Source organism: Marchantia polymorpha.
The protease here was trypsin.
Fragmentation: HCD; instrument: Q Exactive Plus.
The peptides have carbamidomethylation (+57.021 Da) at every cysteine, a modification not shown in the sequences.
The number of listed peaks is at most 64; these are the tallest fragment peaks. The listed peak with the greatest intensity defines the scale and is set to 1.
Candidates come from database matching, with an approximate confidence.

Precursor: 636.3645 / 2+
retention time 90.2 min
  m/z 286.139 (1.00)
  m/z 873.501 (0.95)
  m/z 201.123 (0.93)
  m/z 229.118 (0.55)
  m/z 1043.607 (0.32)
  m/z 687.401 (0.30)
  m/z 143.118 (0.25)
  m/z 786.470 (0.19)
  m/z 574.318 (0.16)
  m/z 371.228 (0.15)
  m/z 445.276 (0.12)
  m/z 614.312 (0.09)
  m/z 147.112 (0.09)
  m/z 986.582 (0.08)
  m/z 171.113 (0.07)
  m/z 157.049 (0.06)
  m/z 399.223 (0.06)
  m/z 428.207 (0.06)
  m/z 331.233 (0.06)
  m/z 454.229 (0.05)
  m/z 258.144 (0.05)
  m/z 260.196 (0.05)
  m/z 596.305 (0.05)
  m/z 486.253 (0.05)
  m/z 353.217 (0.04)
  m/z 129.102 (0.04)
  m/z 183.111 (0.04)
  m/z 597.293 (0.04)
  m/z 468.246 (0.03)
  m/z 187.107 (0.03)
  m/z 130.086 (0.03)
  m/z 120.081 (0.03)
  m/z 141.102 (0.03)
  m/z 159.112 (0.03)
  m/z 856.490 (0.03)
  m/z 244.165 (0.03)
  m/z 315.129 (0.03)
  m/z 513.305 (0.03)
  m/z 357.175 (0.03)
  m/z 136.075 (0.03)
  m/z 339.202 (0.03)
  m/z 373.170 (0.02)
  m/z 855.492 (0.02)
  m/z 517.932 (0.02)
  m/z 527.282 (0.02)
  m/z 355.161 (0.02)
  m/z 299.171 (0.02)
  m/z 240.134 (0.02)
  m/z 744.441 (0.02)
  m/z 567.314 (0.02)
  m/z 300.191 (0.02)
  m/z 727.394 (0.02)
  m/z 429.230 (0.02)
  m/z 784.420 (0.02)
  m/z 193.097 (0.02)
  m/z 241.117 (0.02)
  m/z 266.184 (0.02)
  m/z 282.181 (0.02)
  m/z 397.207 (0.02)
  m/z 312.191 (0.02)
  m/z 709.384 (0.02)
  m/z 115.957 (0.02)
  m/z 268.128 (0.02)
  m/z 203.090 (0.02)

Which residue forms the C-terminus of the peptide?
It is lysine (K).

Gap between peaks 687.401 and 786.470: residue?
The peaks are 99.069 apart, matching valine (V) with residue mass 99.068.

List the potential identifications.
{"DLGISVLENAIK": "almost certain, 99%"}

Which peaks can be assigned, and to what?
129.102	y1-H2O
130.086	y1-NH3
143.118	internal LG-CO
147.112	y1
159.112	internal SV-CO
171.113	internal LG
187.107	internal SV
201.123	a2
229.118	b2
258.144	a3
260.196	y2
268.128	b3-H2O
282.181	internal ISV-H2O
286.139	b3
299.171	internal NAI
300.191	internal ISV
315.129	internal ENA
331.233	y3
357.175	internal LEN
371.228	a4
399.223	b4
429.230	internal SVLE
445.276	y4
468.246	b5-H2O
486.253	b5
513.305	y10-H2O^2+
567.314	b6-H2O
574.318	y5
687.401	y6
786.470	y7
855.492	y8-H2O
873.501	y8
986.582	y9
1043.607	y10